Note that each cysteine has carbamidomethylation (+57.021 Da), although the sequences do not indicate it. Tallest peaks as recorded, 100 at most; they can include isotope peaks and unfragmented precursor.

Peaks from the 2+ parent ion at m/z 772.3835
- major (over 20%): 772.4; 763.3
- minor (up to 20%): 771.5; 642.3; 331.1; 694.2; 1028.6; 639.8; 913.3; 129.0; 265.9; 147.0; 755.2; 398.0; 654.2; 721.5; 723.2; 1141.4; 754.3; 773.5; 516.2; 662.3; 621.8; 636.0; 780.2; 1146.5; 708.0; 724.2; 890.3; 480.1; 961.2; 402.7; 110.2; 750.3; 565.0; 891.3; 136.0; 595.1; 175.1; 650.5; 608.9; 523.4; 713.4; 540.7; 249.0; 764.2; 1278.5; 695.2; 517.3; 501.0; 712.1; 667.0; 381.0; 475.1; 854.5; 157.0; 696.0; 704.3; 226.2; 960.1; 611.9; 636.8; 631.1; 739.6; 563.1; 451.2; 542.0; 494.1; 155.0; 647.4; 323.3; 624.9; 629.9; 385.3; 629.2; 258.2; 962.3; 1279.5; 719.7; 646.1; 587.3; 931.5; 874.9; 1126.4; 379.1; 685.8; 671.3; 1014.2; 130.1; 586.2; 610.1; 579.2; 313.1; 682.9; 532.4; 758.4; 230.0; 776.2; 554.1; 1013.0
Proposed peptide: EMHGQAPVVTYPSK
P(correct): 0.99
Could also be: none close
Modified residues: none; Calculated monoisotopic mass: 1542.7501 Da; Protein: Cleavage and polyadenylation specificity factor subunit 6 (Cpsf6, Q9VSH4); Protein positions: 160-173; Protein's organism: Drosophila melanogaster
Peak annotations:
763.3 p-H2O++
642.3 y12++
331.1 y3
694.2 y6
129.0 y1-H2O
147.0 y1
398.0 b3
654.2 b6
1146.5 y11
708.0 y13++
890.3 y8
136.0 imm. Y
595.1 y5
695.2 y6 M+1
494.1 y4

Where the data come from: Species listed for the study: Drosophila melanogaster and Homo sapiens. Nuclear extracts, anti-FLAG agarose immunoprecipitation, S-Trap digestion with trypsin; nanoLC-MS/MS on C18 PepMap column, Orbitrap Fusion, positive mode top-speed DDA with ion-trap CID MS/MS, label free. Proteolytic enzyme: trypsin. The measurements were made on Orbitrap Fusion. Fragments were measured at unit resolution, so match them within 0.5 m/z.